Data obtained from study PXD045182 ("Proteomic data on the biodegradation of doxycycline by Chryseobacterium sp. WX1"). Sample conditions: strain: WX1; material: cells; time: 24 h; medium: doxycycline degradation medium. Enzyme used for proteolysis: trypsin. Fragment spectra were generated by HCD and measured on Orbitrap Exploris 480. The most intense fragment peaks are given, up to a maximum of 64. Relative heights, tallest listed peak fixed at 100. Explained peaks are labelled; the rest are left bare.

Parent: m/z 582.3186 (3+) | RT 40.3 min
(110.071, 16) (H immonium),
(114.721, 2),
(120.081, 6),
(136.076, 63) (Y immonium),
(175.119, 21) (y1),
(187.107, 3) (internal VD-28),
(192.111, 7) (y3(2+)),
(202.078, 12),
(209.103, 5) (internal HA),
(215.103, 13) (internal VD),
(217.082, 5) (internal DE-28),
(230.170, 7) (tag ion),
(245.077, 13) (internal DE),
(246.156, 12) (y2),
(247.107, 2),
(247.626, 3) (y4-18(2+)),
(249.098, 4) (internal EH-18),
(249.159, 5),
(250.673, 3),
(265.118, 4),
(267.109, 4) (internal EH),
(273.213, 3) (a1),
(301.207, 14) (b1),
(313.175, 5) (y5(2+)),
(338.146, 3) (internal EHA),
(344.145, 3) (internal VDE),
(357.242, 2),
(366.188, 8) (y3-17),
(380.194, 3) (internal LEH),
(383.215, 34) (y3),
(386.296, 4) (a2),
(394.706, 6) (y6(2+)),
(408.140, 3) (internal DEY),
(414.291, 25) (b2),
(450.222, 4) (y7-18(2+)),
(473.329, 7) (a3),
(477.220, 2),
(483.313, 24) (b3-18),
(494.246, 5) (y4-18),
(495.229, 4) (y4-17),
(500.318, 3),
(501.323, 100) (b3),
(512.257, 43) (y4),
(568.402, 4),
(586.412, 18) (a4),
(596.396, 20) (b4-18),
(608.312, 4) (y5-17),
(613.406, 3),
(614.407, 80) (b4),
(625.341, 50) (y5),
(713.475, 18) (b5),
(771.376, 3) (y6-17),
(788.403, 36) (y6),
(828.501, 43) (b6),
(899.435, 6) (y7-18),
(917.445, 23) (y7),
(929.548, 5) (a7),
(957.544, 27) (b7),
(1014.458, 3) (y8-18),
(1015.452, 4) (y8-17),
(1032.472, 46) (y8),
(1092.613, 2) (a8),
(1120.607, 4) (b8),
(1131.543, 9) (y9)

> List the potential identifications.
{"(tmt)-AISIVDEYLEHAR": "99%"}

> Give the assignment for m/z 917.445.
Peak m/z 917.445 -> y7: the last 7 residues (EYLEHAR), charge 1+.

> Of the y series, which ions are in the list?
y1, y2, y3, y4, y5, y6, y7, y8 and y9.

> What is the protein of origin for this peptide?
Polyphosphate kinase (ppk1, A0AAD1DWA5, Chryseobacterium indologenes), residues 585 to 597 (other genes whose proteins hold it: 3).

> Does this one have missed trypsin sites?
The peptide contains none.